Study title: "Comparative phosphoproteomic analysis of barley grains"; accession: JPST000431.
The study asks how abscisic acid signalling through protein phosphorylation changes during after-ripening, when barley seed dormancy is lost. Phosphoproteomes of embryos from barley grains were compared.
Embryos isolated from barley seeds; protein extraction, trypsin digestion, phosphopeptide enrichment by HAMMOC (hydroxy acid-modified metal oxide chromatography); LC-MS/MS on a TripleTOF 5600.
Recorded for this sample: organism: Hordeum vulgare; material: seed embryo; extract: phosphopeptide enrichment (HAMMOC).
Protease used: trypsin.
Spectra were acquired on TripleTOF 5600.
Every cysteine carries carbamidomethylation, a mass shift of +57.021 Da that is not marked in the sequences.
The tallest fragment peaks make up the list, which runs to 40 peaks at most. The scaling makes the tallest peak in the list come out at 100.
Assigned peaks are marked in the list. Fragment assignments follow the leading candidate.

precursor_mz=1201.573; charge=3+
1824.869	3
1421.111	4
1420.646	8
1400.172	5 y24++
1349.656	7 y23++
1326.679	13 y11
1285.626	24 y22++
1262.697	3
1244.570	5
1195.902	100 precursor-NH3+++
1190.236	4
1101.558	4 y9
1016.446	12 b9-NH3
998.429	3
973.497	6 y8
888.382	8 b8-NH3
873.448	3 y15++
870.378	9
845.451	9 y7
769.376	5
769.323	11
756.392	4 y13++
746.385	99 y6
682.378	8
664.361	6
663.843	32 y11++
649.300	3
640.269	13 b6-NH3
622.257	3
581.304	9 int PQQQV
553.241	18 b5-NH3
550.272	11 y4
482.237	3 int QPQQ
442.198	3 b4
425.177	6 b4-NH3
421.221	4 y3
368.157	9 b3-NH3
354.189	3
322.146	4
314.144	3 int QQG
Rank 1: QQQGQSFTQPQQQQSQSFGQPQQQVPVEVM[Oxidation]R
Certainty: highly likely
Modifications: oxidation on M30; Chemical formula: C151H236N48O53S; Monoisotopic mass: 3601.6968 Da; Cleavages seen: 13 of 30; Order taken from the database: Q1-G4, Q5-F7, P10-Q16, S17-F18, G19-Q20, P21-Q22, P26-V27, V29-R31